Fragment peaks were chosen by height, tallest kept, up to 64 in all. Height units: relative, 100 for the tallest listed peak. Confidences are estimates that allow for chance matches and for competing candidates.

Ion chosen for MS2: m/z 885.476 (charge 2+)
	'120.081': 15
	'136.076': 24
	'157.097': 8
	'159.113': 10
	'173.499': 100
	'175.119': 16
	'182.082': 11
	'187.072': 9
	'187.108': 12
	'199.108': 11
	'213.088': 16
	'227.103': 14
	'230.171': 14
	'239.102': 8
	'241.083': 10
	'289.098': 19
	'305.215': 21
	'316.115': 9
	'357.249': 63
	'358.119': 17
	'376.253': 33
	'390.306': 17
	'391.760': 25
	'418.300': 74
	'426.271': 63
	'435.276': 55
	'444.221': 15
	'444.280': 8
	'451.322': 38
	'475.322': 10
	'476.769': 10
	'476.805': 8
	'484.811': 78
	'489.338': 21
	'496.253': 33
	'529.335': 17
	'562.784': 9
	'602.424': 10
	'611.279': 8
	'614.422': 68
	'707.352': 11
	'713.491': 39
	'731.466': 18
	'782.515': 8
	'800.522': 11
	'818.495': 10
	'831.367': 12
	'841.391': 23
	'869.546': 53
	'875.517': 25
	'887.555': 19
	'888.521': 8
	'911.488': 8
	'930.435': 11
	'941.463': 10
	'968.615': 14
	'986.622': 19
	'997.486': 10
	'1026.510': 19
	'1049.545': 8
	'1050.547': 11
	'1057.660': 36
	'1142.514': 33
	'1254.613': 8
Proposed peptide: (tmtpro)-LPVVSSVAC(cam)GASVGY
Certainty: 0.99
Modifications: a TMTpro tag on the N-terminus and carbamidomethylation on C9
Chemical formula: C72[13C]7H129N17[15N]2O24S
Matched intensity: 31%
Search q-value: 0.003
Source protein: Regulator of chromosome condensation (Rcc1, Q8VE37)
Position in protein: 344-358
Specificity: one end was not made by the enzyme
Marked peaks:
  182.082 y1
  239.102 y2
  418.300 b1
  614.422 b3
  713.491 b4
  800.522 b5
  887.555 b6
  986.622 b7
  1057.660 b8
  782.515 b5-H2O
  869.546 b6-H2O
  968.615 b7-H2O
  390.306 a1
  289.098 internal AC(cam)G
  136.076 immonium Y
  305.215 whole tag

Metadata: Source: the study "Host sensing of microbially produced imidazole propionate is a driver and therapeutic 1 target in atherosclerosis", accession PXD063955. Species sampled: Mus musculus. The protease used was trypsin. Instrument used: Orbitrap Fusion. Fragmentation used: HCD.